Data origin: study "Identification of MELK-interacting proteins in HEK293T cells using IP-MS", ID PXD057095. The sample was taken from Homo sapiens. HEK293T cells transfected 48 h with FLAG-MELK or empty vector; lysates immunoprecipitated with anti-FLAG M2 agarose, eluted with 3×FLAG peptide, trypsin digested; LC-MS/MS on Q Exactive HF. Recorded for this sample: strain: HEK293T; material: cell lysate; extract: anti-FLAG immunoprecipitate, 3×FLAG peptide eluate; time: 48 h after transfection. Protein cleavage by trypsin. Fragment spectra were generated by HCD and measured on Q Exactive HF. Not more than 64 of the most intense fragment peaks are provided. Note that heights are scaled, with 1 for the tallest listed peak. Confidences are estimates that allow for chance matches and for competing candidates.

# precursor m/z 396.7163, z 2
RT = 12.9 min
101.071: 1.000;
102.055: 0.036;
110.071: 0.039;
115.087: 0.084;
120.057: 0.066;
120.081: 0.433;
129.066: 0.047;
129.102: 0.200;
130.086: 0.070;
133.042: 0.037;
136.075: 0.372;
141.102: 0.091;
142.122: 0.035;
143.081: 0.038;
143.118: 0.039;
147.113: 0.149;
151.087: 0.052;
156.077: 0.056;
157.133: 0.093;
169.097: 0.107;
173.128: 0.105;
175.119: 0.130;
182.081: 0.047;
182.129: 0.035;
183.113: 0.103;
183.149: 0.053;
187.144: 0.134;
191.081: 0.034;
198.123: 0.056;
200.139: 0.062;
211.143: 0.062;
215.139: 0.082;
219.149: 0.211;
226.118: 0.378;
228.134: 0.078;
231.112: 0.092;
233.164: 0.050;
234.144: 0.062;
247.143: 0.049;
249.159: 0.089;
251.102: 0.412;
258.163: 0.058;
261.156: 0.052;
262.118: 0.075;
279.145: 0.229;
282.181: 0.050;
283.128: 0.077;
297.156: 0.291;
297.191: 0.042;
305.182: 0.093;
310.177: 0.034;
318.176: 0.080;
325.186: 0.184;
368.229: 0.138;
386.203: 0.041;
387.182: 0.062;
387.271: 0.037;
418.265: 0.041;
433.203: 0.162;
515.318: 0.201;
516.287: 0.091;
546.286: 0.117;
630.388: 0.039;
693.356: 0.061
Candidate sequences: {"VFLN(+0.98)GNK": "fairly confident, 95%"}
PTMs: deamidation on N4
Elemental formula: C36H57N9O11
Neutral mass: 791.418 Da
Identified fragments: y1 147.113; y2 261.156; y3 318.176; y4 433.203; y5 546.286; y6 693.356; b2 247.143; y1-18 129.102; y1-17 130.086; a2 219.149; imm. F 120.081